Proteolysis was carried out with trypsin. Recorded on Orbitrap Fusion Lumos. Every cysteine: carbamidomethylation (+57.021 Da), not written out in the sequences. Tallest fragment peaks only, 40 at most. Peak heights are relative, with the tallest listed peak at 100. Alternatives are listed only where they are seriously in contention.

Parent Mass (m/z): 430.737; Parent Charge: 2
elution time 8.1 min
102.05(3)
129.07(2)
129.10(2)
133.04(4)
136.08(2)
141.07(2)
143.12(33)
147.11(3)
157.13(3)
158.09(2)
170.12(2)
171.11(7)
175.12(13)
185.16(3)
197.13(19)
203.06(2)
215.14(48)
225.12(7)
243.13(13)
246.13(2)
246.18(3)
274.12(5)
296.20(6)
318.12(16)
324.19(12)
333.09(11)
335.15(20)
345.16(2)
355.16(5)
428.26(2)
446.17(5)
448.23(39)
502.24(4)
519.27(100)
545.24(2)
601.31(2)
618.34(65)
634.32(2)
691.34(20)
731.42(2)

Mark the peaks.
{"y1+": 175.12, "y2+": 335.15, "y3+": 448.23, "y4+": 519.27, "y5+": 618.34, "y6+": 731.42, "b2+": 243.13, "y1-NH3+": 158.09, "y2-NH3+": 318.12, "y4-NH3+": 502.24, "y5-NH3+": 601.31, "b2-H2O+": 225.12, "b3-H2O+": 324.19, "a1+": 102.05, "a2+": 215.14, "internal-VA-CO": 143.12, "internal-VA": 171.11, "internal-LC-CO": 246.13, "internal-LC": 274.12, "internal-ALC": 345.16, "immonium C(cam)": 133.04}

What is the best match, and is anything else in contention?
ELVALCR
ID confidence: very high

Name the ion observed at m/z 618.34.
The signal at m/z 618.34 corresponds to y5+, namely the last 5 residues (VALCR), charge 1+.

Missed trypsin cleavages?
The peptide contains none.